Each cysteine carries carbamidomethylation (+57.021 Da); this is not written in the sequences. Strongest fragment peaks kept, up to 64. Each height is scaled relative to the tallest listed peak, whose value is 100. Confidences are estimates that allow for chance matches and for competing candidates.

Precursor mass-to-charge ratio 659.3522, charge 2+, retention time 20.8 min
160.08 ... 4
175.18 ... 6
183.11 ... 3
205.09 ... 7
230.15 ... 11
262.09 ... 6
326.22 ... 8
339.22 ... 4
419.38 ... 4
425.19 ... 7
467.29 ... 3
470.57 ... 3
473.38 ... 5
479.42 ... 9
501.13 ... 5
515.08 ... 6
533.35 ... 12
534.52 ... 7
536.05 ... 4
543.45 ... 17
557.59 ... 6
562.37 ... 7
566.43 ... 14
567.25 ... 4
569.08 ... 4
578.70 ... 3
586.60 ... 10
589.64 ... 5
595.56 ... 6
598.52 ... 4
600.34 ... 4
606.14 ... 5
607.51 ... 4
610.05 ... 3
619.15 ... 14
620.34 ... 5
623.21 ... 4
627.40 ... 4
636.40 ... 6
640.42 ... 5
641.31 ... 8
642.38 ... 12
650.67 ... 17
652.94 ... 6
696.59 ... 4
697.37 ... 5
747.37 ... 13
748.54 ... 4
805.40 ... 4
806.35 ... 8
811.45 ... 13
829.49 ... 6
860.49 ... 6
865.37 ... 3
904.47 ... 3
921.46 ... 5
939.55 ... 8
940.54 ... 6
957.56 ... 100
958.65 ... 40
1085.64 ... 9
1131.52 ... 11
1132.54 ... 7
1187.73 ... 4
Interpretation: MTKPLKGHYDK (0.99)
PTMs: none | Molecular formula: C59H96N16O16S | Error: -0.9 ppm | Neutral mass: 1316.690 Da | Stretches of unproven order: M1-T2
Explained peaks: y2 (262.09), y3 (425.19), y4 (562.37), y5 (619.15), y6 (747.37), y7 (860.49), y8 (957.56), y8^2 (479.42), y9 (1085.64), y9^2 (543.45), b10^2 (586.60), y8-H2O (939.55), a2 (205.09), precursor-H2O^2 (650.67), y5 13C (620.34), y6 13C (748.54), y8 13C (958.65)

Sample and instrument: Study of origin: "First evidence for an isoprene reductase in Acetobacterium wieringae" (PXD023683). Conditions of this sample: organism: enrichment culture (Acetobacterium wieringae and Comamonas sp.); material: cells; medium: H2/bicarbonate minimal medium; treatment: isoprene; time: 10 days. The protease here was trypsin. The peptide ions were fragmented by HCD; the mass spectrometer was Orbitrap Fusion Lumos. The fragment scans are low resolution (about ±0.5 m/z).